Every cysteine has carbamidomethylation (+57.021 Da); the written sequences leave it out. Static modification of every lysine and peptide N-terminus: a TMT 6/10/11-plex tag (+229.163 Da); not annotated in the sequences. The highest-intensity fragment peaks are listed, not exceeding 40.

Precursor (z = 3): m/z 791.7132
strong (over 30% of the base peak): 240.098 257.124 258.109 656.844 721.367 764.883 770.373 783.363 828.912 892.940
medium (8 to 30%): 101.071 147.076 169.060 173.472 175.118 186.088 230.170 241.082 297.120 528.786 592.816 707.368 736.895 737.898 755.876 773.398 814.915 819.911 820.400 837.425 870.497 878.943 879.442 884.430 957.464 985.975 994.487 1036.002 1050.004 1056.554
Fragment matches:
b10^2: 721.37
y2-H2O: 257.12
b9^2: 656.84
b12^2: 828.91
y2-NH3: 258.11
b11^2: 764.88
b13^2: 892.94
y1: 147.08
b8^2: 592.82
immonium Q: 101.07
b11-H2O^2: 755.88
b7^2: 528.79
internal GQ: 186.09
b14^2: 957.46
b12-NH3^2: 820.40
b15^2: 985.98
b16^2: 1050.00
whole tag: 230.17
b12-H2O^2: 819.91
b13-NH3^2: 884.43
b5: 870.50
Rank 1: RNIQEGEQQESQQEGQQQ
Posterior probability: 99%
Elemental formula: C91[13C]4H154N31[15N]O39
Monoisotopic mass: 2372.1155 Da
Mass error: +0.9 ppm
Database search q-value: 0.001
From protein: Single-stranded DNA-binding protein (CTHT_0025560, G0S604)
Taxon: Chaetomium thermophilum
Neutral mass: 2372.118 Da
Order taken from the database: R1-E5, G6-E7

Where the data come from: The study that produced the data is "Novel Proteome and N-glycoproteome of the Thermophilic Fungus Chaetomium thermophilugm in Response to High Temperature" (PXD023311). The sample was taken from Thermochaetoides thermophila. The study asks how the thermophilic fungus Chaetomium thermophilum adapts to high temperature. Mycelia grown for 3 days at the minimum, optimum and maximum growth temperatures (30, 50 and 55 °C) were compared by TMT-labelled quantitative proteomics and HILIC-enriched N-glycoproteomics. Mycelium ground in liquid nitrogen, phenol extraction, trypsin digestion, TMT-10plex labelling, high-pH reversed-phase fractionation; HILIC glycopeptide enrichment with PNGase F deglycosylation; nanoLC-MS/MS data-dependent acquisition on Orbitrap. Conditions of this sample: strain: CGMCC 3.17990; material: mycelium; medium: CCM medium; time: 3 days growth; temperature: 30, 50 and 55 °C mixed in one TMT set; fraction: 1. enzyme=trypsin. Fragmentation was carried out by HCD, with Q Exactive Plus as the instrument.